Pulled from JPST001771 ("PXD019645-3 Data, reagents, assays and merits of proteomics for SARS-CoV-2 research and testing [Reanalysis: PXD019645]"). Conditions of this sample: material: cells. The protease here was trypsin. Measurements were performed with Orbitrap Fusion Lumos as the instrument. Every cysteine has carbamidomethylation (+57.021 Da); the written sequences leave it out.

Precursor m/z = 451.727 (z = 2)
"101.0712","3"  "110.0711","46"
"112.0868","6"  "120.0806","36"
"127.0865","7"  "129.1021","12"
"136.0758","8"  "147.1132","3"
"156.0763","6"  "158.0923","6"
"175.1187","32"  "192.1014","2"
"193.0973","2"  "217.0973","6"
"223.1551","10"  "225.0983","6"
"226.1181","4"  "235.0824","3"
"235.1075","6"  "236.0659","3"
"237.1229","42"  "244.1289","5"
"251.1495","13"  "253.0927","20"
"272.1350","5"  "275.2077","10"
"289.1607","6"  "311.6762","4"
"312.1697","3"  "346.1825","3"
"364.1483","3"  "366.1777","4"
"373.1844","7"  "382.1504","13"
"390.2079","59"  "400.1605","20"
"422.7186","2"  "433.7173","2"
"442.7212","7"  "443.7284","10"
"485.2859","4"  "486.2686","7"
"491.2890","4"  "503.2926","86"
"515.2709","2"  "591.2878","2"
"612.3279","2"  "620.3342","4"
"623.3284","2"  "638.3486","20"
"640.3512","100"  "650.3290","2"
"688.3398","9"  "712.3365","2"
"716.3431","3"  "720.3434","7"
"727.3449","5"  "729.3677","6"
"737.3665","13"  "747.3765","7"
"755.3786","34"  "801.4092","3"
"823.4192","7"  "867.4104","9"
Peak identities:
175.1187 y_1 +R
289.1607 y_2 +N
390.2079 y_3 +T
503.2926 y_4 +L
640.3512 y_5 +H
755.3786 y_6 +D
400.1605 b_3 +FDH
158.0923 y_1-NH3
272.1350 y_2-NH3
373.1844 y_3-NH3
485.2859 y_4-H2O
486.2686 y_4-NH3
623.3284 y_5-NH3
311.6762 y_5-H2O++
312.1697 y_5-NH3++
737.3665 y_6-H2O
382.1504 b_3-H2O
235.1075 a_2
442.7212 precursor-H2O++
223.1551 internal HL-CO
225.0983 internal DH-CO
251.1495 internal HL
253.0927 internal DH
366.1777 internal DHL
110.0711 imm(H)
112.0868 imm(R-NH3)
120.0806 imm(F)
Peptide: FDHLTNR (confidence 99%)
Modified residues: none; Chemical formula: C39H59N13O12; Explained intensity: 71%; Backbone bonds with an ion: 6 of 6; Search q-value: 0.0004; Measured neutral mass: 901.439 Da; Residues the ladder does not order: none